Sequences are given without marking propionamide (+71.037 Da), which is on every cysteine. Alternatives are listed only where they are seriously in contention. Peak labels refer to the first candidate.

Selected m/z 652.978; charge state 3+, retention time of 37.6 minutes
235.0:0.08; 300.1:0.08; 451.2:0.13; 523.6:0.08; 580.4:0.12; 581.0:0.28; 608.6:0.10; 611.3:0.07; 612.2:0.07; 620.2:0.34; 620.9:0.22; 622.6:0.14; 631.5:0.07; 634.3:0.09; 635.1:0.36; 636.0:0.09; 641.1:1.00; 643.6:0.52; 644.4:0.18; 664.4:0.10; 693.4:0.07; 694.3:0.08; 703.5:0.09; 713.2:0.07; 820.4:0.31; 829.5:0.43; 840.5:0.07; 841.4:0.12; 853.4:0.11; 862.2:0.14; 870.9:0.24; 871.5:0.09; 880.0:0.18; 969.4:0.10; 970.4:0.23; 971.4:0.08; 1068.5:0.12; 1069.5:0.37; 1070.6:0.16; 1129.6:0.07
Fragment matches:
mz,ion
523.6,y9++
622.6,y11++
829.5,y15++
880.0,y16++
300.1,b3
713.2,b7
1129.6,y10-H2O
820.4,y15-H2O++
870.9,y16-H2O++
580.4,b6-H2O
620.2,b13-H2O++
Suggested sequence: VVTPSNDPTDGSSNYLYK
Certainty: 60%
Other possibilities: other (prob. 40%)
Precursor neutral mass: 1955.912 Da

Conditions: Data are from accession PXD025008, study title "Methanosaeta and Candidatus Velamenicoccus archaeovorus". Cleavage enzyme: trypsin. These are CID spectra acquired on LTQ Orbitrap Velos. Expect fragment mass errors of up to 0.5 m/z.